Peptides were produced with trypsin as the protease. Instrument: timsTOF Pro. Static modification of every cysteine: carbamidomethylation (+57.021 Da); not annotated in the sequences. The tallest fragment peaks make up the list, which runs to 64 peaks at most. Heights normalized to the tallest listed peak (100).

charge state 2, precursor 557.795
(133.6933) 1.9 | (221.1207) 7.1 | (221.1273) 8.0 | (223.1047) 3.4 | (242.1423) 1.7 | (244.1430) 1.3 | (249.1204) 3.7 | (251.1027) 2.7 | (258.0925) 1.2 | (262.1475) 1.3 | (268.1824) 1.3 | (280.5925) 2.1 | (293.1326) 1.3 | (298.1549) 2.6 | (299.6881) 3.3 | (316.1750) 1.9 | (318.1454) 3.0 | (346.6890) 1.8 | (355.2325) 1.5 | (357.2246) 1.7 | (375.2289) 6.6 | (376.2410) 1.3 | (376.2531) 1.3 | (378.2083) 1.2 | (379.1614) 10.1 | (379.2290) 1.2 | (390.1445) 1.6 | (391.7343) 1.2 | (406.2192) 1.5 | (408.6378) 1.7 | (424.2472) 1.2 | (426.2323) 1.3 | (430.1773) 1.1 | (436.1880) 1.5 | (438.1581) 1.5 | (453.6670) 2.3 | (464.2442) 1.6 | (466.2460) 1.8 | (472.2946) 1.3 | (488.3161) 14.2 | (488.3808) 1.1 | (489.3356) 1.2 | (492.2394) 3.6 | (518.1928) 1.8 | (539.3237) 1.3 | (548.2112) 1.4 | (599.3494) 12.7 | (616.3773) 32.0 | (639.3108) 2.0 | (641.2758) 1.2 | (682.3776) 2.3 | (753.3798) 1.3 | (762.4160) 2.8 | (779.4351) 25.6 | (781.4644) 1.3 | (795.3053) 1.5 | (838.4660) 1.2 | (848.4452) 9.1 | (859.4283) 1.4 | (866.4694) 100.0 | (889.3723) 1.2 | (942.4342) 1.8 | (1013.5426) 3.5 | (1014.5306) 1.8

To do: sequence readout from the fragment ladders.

Neutral precursor mass: 1113.575 Da, from m/z 557.795 at charge 2+.

In the y series, reading runs from the C-terminus and begins at water plus a proton (19.018):
y2 262.1475: +243.1297 = perhaps D + K, or R + S (order unknown)
y3 375.2289: +113.0814 = L/I
y4 488.3161: +113.0872 = L/I
y5 616.3773: +128.0612 = Q
y6 779.4351: +163.0578 = Y
y7 866.4694: +87.0343 = S
y8 1013.5426: +147.0732 = F
Last y ion to whole peptide (MH+): 101.04 = T

Combined: TFSYQLL<243.1297>. These steps give only the mass of each gap. L stands for leucine or isoleucine, which have the same mass.

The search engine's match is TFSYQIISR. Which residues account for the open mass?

- SR: calculated 243.133, observed 243.1297
The whole peptide comes to 1113.582 Da, against 1113.575 measured.

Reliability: 0.99
Explained peaks: [(262.1475, "y2 +SR"), (375.2289, "y3 +I"), (488.3161, "y4 +I"), (616.3773, "y5 +Q"), (779.4351, "y6 +Y"), (866.4694, "y7 +S"), (1013.5426, "y8 +F"), (249.1204, "b2 +TF"), (244.1430, "y2-H2O"), (357.2246, "y3-H2O"), (599.3494, "y5-NH3"), (299.6881, "y5-H2O²⁺"), (762.4160, "y6-NH3"), (848.4452, "y7-H2O"), (318.1454, "b3-H2O"), (221.1273, "a2"), (223.1047, "internal SY-CO"), (251.1027, "internal SY"), (355.2325, "internal QII"), (379.1614, "internal SYQ"), (492.2394, "internal SYQI")]